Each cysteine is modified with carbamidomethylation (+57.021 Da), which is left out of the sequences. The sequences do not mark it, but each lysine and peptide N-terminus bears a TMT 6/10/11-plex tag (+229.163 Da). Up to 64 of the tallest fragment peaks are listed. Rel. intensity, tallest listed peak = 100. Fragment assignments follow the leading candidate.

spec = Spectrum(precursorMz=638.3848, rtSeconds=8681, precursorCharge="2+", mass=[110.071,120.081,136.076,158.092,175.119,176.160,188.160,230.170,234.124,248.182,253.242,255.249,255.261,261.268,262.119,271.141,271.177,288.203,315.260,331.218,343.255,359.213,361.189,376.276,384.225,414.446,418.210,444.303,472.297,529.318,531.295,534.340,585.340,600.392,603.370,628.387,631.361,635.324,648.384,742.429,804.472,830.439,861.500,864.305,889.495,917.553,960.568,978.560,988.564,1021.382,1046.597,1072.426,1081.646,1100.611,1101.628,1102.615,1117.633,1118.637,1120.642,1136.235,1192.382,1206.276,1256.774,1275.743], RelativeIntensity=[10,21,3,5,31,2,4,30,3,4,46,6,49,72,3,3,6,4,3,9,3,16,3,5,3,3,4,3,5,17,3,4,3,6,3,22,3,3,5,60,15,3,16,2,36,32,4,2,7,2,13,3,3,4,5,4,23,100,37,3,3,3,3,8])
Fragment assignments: 175.119 (y1 +R); 288.203 (y2 +L); 534.340 (y4 +FV); 648.384 (y5 +N); 804.472 (y7 +GV); 917.553 (y8 +I); 359.213 (b1 +E); 472.297 (b2 +I); 529.318 (b3 +G); 628.387 (b4 +V); 742.429 (b5 +N); 889.495 (b6 +F); 988.564 (b7 +V); 158.092 (y1-NH3); 271.177 (y2-NH3); 631.361 (y5-NH3); 331.218 (a1); 444.303 (a2); 600.392 (a4); 861.500 (a6); 960.568 (a7); 271.141 (internal GVN); 361.189 (internal VNF); 384.225 (internal IGVN); 418.210 (internal GVNF); 120.081 (Imm-F); 230.170 (intact tag)
Best hit: EIGVNFVLR, confident, 99%
Modified residues: only the fixed ones
Molecular formula: C56[13C]4H99N14[15N]O15
Theoretical neutral mass: 1274.7550 Da
Precursor error: +0.1 ppm
Explained intensity: 46%
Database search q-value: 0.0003
Precursor neutral mass: 1274.755 Da
Order not fixed by the main ion series: none

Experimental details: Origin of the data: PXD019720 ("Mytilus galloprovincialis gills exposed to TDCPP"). The sample derives from Mytilus galloprovincialis. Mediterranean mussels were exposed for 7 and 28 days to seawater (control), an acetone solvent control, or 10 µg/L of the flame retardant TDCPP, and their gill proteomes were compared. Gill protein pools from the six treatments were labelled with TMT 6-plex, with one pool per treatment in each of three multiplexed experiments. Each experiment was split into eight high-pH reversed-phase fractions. Conditions of this sample: run type: fraction series; material: gills; mixed conditions: control, solvent control (acetone) and TDCPP 10 µg/L at 7 and 28 days; extract: high pH reversed-phase peptide fraction; fraction: fraction 6. Digestion was done with trypsin. The instrument in this experiment was LTQ Orbitrap Elite.